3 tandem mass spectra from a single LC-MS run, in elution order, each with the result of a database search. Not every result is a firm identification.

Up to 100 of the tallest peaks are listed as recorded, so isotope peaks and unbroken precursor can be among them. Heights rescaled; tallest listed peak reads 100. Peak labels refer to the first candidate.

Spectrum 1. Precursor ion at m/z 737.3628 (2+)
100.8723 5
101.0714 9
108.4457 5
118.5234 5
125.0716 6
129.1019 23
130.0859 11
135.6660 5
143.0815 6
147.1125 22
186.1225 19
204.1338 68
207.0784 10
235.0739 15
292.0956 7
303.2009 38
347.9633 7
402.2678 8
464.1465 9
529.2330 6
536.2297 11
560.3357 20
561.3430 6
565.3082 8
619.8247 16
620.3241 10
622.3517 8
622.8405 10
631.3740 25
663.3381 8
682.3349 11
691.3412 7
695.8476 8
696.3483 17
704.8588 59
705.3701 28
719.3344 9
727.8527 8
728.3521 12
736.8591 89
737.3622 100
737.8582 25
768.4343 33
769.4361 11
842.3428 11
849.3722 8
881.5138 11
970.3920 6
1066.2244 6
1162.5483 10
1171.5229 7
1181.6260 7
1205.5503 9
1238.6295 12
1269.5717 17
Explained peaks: none
Rank 1: unknown
Observed mass: 1472.711 Da

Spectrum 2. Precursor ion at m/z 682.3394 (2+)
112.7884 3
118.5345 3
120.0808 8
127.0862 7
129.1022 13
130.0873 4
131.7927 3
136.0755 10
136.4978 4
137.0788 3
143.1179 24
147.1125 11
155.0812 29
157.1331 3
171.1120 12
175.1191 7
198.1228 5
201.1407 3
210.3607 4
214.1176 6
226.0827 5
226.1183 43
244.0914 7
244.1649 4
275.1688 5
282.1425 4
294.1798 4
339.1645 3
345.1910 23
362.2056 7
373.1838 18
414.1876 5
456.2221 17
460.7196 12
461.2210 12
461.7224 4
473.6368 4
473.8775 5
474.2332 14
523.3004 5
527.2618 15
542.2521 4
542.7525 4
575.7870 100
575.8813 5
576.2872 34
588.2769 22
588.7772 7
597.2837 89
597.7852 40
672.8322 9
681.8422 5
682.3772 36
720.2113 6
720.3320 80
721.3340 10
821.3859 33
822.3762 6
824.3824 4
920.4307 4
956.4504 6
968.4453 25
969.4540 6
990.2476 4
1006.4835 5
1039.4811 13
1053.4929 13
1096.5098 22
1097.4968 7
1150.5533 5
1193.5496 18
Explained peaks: none
Rank 1: unknown
Observed mass: 1362.664 Da

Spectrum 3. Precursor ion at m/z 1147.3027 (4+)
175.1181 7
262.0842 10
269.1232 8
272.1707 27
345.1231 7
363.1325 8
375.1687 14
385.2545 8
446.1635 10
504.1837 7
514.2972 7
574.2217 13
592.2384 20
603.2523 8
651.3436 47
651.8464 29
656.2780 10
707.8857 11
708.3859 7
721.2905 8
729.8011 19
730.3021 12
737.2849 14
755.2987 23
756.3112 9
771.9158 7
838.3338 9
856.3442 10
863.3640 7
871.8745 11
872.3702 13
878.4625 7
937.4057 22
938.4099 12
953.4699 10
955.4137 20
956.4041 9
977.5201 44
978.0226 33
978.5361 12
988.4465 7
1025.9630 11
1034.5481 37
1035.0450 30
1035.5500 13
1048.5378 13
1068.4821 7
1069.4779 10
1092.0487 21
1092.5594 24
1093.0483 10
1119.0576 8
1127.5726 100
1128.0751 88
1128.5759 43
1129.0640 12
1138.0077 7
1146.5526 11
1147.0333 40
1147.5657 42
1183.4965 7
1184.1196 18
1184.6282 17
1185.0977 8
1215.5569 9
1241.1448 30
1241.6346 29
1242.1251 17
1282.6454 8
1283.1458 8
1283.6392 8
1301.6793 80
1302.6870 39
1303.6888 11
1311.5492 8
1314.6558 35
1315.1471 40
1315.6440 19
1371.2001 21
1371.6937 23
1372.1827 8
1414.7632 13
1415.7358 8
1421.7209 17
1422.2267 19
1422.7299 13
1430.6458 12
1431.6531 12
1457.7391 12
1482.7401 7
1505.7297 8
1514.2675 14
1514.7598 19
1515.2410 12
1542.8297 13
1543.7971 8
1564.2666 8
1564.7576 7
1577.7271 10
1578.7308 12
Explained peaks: none
Rank 1: no reliable match
Observed mass: 4585.182 Da

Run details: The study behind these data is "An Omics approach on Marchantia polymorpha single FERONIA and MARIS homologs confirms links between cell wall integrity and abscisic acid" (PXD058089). Species sampled: Marchantia polymorpha. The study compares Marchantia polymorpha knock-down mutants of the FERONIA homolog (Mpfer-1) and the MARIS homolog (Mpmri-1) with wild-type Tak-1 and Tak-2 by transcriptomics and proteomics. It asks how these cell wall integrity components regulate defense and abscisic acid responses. Digested with trypsin. How were the spectra acquired? On Q Exactive Plus, using HCD.